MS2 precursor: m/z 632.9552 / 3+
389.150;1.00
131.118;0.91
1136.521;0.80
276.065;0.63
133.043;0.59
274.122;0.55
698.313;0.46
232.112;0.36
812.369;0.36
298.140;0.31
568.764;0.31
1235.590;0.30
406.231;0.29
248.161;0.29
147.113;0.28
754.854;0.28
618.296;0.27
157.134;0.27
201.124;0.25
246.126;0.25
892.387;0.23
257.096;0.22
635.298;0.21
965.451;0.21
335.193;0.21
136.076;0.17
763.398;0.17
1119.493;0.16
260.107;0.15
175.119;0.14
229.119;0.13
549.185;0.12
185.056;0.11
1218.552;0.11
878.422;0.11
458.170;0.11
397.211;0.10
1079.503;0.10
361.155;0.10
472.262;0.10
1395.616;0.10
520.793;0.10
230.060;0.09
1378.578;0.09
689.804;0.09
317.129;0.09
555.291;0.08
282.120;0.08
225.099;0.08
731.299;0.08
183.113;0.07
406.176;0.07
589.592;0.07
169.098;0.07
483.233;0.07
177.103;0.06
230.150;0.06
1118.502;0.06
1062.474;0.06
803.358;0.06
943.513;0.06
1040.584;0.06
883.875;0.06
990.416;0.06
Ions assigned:
- 133.043: imm C(cam)
- 147.113: y1
- 201.124: int. DL-CO
- 229.119: int. DL
- 230.150: y2-H2O
- 232.112: int. C(cam)V-CO
- 246.126: a2
- 248.161: y2
- 260.107: int. C(cam)V
- 274.122: b2
- 276.065: int. C(cam)D
- 317.129: int. C(cam)VG
- 335.193: y3
- 361.155: a3
- 389.150: b3
- 406.231: y4
- 483.233: y9++
- 549.185: int. C(cam)DLC(cam)
- 568.764: y11++
- 618.296: y12++
- 635.298: y6
- 689.804: y13-NH3++
- 698.313: y13++
- 754.854: y14++
- 763.398: y7
- 803.358: y15-H2O++
- 812.369: y15++
- 878.422: y8
- 883.875: y16-NH3++
- 892.387: y16++
- 965.451: y9
- 1062.474: y10-NH3
- 1079.503: y10
- 1118.502: y11-H2O
- 1119.493: y11-NH3
- 1136.521: y11
- 1218.552: y12-NH3
- 1235.590: y12
- 1395.616: y13
Matches:
* LC(cam)DLC(cam)VGNSDKNDASTK (0.99)
Formula: C74H125N23O31S2; Precursor error: +4.4 ppm; Bonds covered: 15 of 16; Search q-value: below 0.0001; Protein: Transferrin (Tsf, A0A2Z6FI57); Residues: 548-564; Precursor neutral mass: 1895.844 Da

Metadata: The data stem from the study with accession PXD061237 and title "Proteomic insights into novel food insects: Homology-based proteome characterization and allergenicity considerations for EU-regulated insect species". Experimental condition: material: dried whole insect powder. The sample was digested using trypsin. Data acquired on Q Exactive HF.